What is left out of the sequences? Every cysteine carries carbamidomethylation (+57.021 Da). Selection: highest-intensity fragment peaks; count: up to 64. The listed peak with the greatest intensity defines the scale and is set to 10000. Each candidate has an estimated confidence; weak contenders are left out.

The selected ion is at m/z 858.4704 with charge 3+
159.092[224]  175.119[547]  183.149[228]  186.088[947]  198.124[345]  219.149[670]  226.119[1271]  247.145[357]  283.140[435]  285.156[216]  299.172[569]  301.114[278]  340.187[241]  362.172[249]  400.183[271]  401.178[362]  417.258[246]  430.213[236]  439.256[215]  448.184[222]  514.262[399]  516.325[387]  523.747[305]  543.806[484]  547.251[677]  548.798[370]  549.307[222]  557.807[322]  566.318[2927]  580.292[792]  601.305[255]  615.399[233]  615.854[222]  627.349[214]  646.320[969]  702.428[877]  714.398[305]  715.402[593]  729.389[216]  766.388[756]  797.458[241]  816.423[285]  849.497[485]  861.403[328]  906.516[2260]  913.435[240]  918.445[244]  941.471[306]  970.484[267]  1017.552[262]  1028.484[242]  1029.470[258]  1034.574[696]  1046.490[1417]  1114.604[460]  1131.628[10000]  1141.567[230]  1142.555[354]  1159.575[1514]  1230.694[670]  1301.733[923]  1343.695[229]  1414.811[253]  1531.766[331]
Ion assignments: no ion series assigned
Top hit: none found
Precursor neutral mass: 2572.389 Da

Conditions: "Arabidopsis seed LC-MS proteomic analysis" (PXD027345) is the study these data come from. The sample material stems from Arabidopsis thaliana. For digestion, trypsin was used. How were the spectra acquired? On Q Exactive HF, using HCD.